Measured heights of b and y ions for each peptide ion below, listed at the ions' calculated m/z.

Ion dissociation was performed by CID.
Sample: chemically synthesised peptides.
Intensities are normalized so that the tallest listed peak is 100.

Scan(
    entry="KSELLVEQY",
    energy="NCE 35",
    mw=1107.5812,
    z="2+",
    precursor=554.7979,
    mz_values=[182.081,216.134,286.176,310.140,335.710,345.177,400.232,439.182,458.261,464.261,538.251,571.345,651.335,670.413,764.419,799.456,893.461,927.515,980.494],
    intensity_values=[17,1,1,17,2,3,4,37,13,12,46,65,11,100,3,33,1,41,1],
    ann=["y(1)+","b(2)+","b(5)++","y(2)+","b(6)++","b(3)+","b(7)++","y(3)+","b(4)+","b(8)++","y(4)+","b(5)+","y(5)+","b(6)+","y(6)+","b(7)+","y(7)+","b(8)+","y(8)+"]
)

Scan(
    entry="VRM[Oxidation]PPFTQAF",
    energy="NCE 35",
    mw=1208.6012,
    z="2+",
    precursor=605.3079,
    mz_values=[237.123,256.177,299.163,365.182,403.212,423.221,466.230,487.250,500.265,522.768,555.774,597.318,613.298,710.351,744.386,807.404,845.434,954.439,973.492,1044.530,1110.540],
    intensity_values=[4,3,1,2,6,2,4,11,3,100,1,5,1,1,7,6,6,4,8,1,1],
    ann=["y(2)+","b(2)+","b(5)++","y(3)+","b(3)+","b(7)++","y(4)+","b(8)++","b(4)+","b(9)++","y(9)++","b(5)+","y(5)+","y(6)+","b(6)+","y(7)+","b(7)+","y(8)+","b(8)+","b(9)+","y(9)+"]
)

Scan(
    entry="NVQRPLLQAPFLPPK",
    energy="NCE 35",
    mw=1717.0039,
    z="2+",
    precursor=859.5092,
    mz_values=[244.166,341.218,342.177,385.234,411.253,449.263,454.302,475.283,498.278,510.801,559.327,562.347,595.331,601.371,610.874,632.862,689.404,698.424,708.415,737.930,769.461,786.456,802.488,821.499,897.519,949.558,1010.603,1020.595,1117.648,1123.687,1220.740,1264.716,1376.841,1377.800,1474.853,1504.900,1571.906],
    intensity_values=[1,37,6,1,1,1,3,1,6,5,4,1,1,1,1,3,8,9,3,2,5,3,5,5,1,7,2,20,1,1,10,9,1,100,1,1,1],
    ann=["y(2)+","y(3)+","b(3)+","y(7)++","b(7)++","y(8)++","y(4)+","b(8)++","b(4)+","b(9)++","b(10)++","y(10)++","b(5)+","y(5)+","y(11)++","b(11)++","b(12)++","y(6)+","b(6)+","b(13)++","y(7)+","b(14)++","y(14)++","b(7)+","y(8)+","b(8)+","y(9)+","b(9)+","b(10)+","y(10)+","y(11)+","b(11)+","y(12)+","b(12)+","b(13)+","y(13)+","b(14)+"]
)

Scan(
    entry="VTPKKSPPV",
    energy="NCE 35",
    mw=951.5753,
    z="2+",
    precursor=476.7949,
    mz_values=[201.123,215.139,298.176,312.192,321.203,328.211,369.729,376.737,399.224,418.255,426.271,427.261,527.319,554.366,641.398,655.414,738.451,752.466,835.504,853.514],
    intensity_values=[4,2,1,4,1,1,1,100,1,3,1,10,2,1,2,1,1,19,1,1],
    ann=["b(2)+","y(2)+","b(3)+","y(3)+","b(6)++","y(6)++","b(7)++","y(7)++","y(4)+","b(8)++","b(4)+","y(8)++","y(5)+","b(5)+","b(6)+","y(6)+","b(7)+","y(7)+","b(8)+","y(8)+"]
)

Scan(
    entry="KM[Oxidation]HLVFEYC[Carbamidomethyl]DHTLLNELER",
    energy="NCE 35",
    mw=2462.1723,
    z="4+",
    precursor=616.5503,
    mz_values=[175.119,207.102,209.121,209.126,258.144,263.644,276.138,301.158,304.162,313.178,330.669,375.540,386.712,387.211,413.197,417.246,447.199,451.234,467.226,492.885,494.277,526.281,526.567,532.765,546.288,562.807,564.262,564.595,601.957,625.349,646.640,660.331,670.294,684.335,700.335,730.021,738.824,763.694,772.417,773.415,779.033,781.867,789.347,846.388,886.499,901.460,902.431,919.923,959.453,969.457,987.547,1023.974,1064.523,1080.516,1124.606,1145.038,1239.633,1339.581,1399.663],
    intensity_values=[1,1,1,1,1,1,1,1,5,30,1,1,13,13,7,9,1,15,1,3,2,21,21,5,6,3,7,7,6,11,3,14,2,1,12,2,2,1,8,19,1,51,3,28,5,4,11,100,3,5,3,3,1,1,1,1,1,1,1],
    ann=["y(1)+","b(3)++","b(5)+++","y(3)++","b(6)+++","b(4)++","b(2)+","b(7)+++","y(2)+","b(5)++","y(5)++","y(9)+++","b(6)++","y(6)++","b(3)+","y(3)+","b(10)+++","b(7)++","y(11)+++","b(11)+++","y(8)++","b(4)+","b(12)+++","b(8)++","y(4)+","y(9)++","b(13)+++","y(13)+++","b(14)+++","b(5)+","y(15)+++","y(5)+","b(10)++","y(16)+++","y(11)++","y(17)+++","b(11)++","b(18)+++","b(6)+","y(6)+","y(18)+++","y(12)++","b(12)++","y(13)++","y(7)+","b(7)+","b(14)++","y(14)++","b(15)++","y(15)++","y(8)+","b(16)++","b(8)+","b(17)++","y(9)+","b(18)++","y(10)+","b(10)+","y(11)+"]
)

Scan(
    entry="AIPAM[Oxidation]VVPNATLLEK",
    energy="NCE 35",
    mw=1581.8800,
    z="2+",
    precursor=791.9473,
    mz_values=[276.155,282.181,353.218,389.239,394.729,443.256,500.254,502.324,542.324,599.322,603.371,615.842,651.360,674.408,698.391,756.429,795.443,885.504,909.486,980.523,984.572,1081.571,1083.641,1194.655,1230.676,1301.713,1307.739,1398.766,1436.782,1511.850],
    intensity_values=[1,1,2,3,1,1,3,2,1,15,3,3,1,2,32,2,1,100,1,2,33,2,16,3,7,2,2,4,2,1],
    ann=["y(2)+","b(3)+","b(4)+","y(3)+","y(7)++","y(8)++","b(5)+","y(4)+","y(10)++","b(6)+","y(5)+","y(11)++","y(12)++","y(6)+","b(7)+","y(14)++","b(8)+","y(8)+","b(9)+","b(10)+","y(9)+","b(11)+","y(10)+","b(12)+","y(11)+","y(12)+","b(13)+","y(13)+","b(14)+","y(14)+"]
)

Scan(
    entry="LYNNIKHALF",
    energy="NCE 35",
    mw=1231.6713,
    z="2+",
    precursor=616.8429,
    mz_values=[277.155,279.170,308.184,350.207,391.198,442.243,477.761,478.769,487.266,505.241,534.303,560.301,728.445,746.420,842.488,883.478,954.516,956.531,1067.600,1119.595],
    intensity_values=[9,4,1,1,6,4,19,10,11,9,100,7,10,1,7,1,10,7,5,1],
    ann=["b(2)+","y(2)+","y(5)++","y(3)+","b(3)+","b(7)++","b(8)++","y(8)++","y(4)+","b(4)+","b(9)++","y(9)++","y(6)+","b(6)+","y(7)+","b(7)+","b(8)+","y(8)+","b(9)+","y(9)+"]
)

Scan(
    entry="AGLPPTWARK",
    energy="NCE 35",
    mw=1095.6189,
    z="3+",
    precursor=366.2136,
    mz_values=[129.066,147.113,187.629,242.150,280.669,303.214,331.193,339.203,374.251,379.719,428.245,436.255,475.764,484.787,513.298,537.303,560.330,661.378,723.382,758.431,794.420,855.484],
    intensity_values=[3,1,1,8,1,1,1,1,1,2,100,1,1,15,24,1,1,1,1,1,1,1],
    ann=["b(2)+","y(1)+","y(3)++","b(3)+","y(4)++","y(2)+","y(5)++","b(4)+","y(3)+","y(6)++","y(7)++","b(5)+","b(9)++","y(8)++","y(9)++","b(6)+","y(4)+","y(5)+","b(7)+","y(6)+","b(8)+","y(7)+"]
)

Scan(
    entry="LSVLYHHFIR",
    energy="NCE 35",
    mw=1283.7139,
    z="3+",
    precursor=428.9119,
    mz_values=[175.119,201.123,218.139,286.669,288.203,300.192,355.198,357.203,413.276,435.271,436.730,493.272,499.266,555.808,572.330,576.339,586.322,709.389,713.398,850.457,872.453,985.537,997.525],
    intensity_values=[2,23,1,8,2,5,12,1,4,4,20,62,1,1,10,1,100,3,1,1,2,1,1],
    ann=["y(1)+","b(2)+","y(3)++","y(4)++","y(2)+","b(3)+","y(5)++","b(6)++","b(4)+","y(3)+","y(6)++","y(7)++","b(8)++","b(9)++","y(4)+","b(5)+","y(9)++","y(5)+","b(6)+","b(7)+","y(6)+","y(7)+","b(8)+"]
)

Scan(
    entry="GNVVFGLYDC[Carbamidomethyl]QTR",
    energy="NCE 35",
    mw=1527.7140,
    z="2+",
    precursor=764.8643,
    mz_values=[271.140,276.167,370.208,404.225,421.677,517.277,564.256,574.298,580.264,629.798,679.283,679.332,687.382,736.354,842.346,850.446,955.430,965.473,1012.452,1125.503,1159.520,1253.562,1258.589,1354.610],
    intensity_values=[11,2,14,5,1,12,11,5,2,13,28,28,18,100,44,7,12,4,47,1,45,3,12,7],
    ann=["b(3)+","y(2)+","b(4)+","y(3)+","y(6)++","b(5)+","y(4)+","b(6)+","y(9)++","y(10)++","y(5)+","y(11)++","b(7)+","y(12)++","y(6)+","b(8)+","y(7)+","b(9)+","y(8)+","b(10)+","y(9)+","b(11)+","y(10)+","b(12)+"]
)

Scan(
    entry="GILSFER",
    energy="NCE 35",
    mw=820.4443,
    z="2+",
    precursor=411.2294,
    mz_values=[171.113,175.119,284.197,304.162,326.177,371.229,382.719,451.230,518.297,538.262,647.340,651.346],
    intensity_values=[27,2,24,4,36,12,1,18,2,63,2,100],
    ann=["b(2)+","y(1)+","b(3)+","y(2)+","y(5)++","b(4)+","y(6)++","y(3)+","b(5)+","y(4)+","b(6)+","y(5)+"]
)

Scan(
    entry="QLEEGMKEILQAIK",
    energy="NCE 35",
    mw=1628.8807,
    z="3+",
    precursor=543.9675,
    mz_values=[147.113,230.150,242.150,260.197,286.692,331.234,343.234,371.193,407.755,408.700,459.293,471.803,473.221,500.235,529.763,557.257,565.834,572.377,586.305,630.355,650.334,685.461,685.853,688.297,694.876,742.395,751.418,814.503,816.392,942.598,945.435,1058.519,1073.639],
    intensity_values=[1,3,9,11,7,14,10,4,7,4,40,23,5,23,23,7,80,100,2,74,3,44,44,5,96,7,15,26,3,1,1,1,1],
    ann=["y(1)+","y(4)++","b(2)+","y(2)+","y(5)++","y(3)+","y(6)++","b(3)+","y(7)++","b(7)++","y(4)+","y(8)++","b(8)++","b(4)+","b(9)++","b(5)+","y(10)++","y(5)+","b(10)++","y(11)++","b(11)++","y(6)+","b(12)++","b(6)+","y(12)++","b(13)++","y(13)++","y(7)+","b(7)+","y(8)+","b(8)+","b(9)+","y(9)+"]
)